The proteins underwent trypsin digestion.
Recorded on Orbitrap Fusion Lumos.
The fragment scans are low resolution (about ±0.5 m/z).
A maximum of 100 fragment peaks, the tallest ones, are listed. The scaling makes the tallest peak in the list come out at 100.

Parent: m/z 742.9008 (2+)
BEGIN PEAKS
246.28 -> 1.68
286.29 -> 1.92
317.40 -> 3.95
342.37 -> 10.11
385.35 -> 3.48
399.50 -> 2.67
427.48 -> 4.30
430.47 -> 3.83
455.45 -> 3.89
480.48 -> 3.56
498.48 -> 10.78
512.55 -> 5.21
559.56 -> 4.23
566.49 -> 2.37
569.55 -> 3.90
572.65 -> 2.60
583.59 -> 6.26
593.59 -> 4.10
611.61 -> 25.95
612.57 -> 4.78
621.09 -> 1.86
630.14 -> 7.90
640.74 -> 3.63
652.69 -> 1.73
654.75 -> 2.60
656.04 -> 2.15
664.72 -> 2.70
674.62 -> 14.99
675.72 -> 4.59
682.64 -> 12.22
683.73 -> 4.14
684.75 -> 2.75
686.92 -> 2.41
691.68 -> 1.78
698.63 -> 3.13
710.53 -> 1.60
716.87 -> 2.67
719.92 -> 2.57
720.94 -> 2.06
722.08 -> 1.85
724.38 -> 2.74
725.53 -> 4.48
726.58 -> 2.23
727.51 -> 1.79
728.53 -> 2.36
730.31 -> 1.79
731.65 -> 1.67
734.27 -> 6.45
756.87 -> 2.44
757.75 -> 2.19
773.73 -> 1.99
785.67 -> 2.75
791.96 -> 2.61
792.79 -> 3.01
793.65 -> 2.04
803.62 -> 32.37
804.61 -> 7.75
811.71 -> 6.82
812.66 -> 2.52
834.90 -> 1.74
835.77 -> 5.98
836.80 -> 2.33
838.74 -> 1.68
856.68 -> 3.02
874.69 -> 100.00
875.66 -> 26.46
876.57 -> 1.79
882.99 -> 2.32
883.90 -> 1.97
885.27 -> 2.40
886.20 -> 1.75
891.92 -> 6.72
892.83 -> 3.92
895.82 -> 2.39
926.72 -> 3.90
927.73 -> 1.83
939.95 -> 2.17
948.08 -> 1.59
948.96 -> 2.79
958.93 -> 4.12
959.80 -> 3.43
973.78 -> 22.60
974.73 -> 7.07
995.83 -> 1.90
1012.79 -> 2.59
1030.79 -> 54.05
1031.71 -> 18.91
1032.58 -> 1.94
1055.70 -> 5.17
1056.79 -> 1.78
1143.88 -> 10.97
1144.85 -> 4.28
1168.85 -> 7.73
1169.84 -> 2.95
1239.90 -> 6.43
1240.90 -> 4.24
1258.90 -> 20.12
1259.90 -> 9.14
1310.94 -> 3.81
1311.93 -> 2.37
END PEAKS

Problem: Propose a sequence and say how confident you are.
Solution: LIDLGVAEDELAAR
Posterior probability: 99%

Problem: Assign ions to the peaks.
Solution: 317.40 y3 | 342.37 b3 | 427.48 a4 | 430.47 y4 | 455.45 b4 | 512.55 b5 | 559.56 y5 | 583.59 a6 | 593.59 b6-H2O | 611.61 b6 | 612.57 b6 M+1 | 664.72 b7-H2O | 674.62 y6 | 675.72 y6 M+1 | 682.64 b7 | 683.73 b7 M+1 | 785.67 y7-H2O | 803.62 y7 | 804.61 y7 M+1 | 811.71 b8 | 812.66 b8 M+1 | 856.68 y8-H2O | 874.69 y8 | 875.66 y8 M+1 | 926.72 b9 | 927.73 b9 M+1 | 973.78 y9 | 974.73 y9 M+1 | 1012.79 y10-H2O | 1030.79 y10 | 1031.71 y10 M+1 | 1055.70 b10 | 1056.79 b10 M+1 | 1143.88 y11 | 1144.85 y11 M+1 | 1168.85 b11 | 1169.84 b11 M+1 | 1239.90 b12 | 1258.90 y12 | 1259.90 y12 M+1 | 1310.94 b13 | 1311.93 b13 M+1